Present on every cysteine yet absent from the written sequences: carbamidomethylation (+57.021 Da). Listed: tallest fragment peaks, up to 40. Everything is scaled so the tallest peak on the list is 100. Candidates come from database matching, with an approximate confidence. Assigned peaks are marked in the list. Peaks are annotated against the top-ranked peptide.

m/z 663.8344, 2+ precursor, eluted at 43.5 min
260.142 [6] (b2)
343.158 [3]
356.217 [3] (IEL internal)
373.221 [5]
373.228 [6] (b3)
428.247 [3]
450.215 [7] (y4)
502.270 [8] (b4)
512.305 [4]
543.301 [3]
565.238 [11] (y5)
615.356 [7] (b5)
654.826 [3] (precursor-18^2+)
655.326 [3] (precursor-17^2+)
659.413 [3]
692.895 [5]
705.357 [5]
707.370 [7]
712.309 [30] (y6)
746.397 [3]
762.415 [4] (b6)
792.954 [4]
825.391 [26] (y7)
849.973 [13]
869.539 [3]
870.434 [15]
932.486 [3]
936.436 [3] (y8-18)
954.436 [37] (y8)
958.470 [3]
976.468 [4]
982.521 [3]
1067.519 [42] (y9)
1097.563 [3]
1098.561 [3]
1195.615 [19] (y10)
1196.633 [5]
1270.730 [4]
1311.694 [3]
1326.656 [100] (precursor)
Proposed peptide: MKIELFDMSGR
Reliability: high, 99%
Chemical formula: C57H95N15O17S2; Share of listed intensity explained: 75%; Bonds covered: 7 of 10; Residues whose order the peaks leave open: M8-R11

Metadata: The biological material was derived from Chryseobacterium nematophagum. Experimental condition: material: culture supernatant (secreted proteins); genotype: wild type; time: overnight culture; extract: TCA precipitation. Cleaved with trypsin. Spectra were acquired on timsTOF HT.